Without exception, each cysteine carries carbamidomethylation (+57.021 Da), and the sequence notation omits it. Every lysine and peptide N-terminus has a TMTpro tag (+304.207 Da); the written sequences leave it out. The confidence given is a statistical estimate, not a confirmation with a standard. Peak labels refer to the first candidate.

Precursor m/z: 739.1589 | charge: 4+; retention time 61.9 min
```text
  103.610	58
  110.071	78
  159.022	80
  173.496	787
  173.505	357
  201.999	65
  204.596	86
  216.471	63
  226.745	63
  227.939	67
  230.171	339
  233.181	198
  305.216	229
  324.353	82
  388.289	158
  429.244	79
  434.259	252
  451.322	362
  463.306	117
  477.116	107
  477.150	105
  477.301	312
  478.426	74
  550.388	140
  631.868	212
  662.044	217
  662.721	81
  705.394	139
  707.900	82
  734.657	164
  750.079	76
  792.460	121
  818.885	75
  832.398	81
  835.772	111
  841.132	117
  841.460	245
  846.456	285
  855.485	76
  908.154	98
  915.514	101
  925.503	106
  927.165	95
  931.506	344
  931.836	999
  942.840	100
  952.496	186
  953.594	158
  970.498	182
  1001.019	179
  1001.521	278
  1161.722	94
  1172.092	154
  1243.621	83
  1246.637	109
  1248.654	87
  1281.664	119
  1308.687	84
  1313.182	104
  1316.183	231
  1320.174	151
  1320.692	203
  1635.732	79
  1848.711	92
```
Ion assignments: {"y1 +K": 451.322, "y2 +V": 550.388, "y4 +CM": 841.460, "y5 +E": 970.498, "y9^2": 846.456, "y11^2 +PD": 952.496, "y12^2 +P": 1001.019, "b1 +E": 434.259, "b3 +SK": 953.594, "b3^2": 477.301, "b6^2 +PPD": 631.868, "b10^3": 662.044, "parent-H2O^4": 734.657, "cleaved tag": 305.216, "y12^2 isotope": 1001.521}
Peptide call: ESKPPDSSKDECMVK
Reliability: confident, 99%
Lower-ranked matches: none found
PTMs: only the fixed ones; Explained intensity: 32%; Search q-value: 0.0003; Organism: Bos taurus; Neutral mass: 2952.606 Da

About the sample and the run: The sample analysed here came from Mus musculus. Proteins were cut into peptides with trypsin. How were the spectra acquired? On Orbitrap Fusion, using HCD.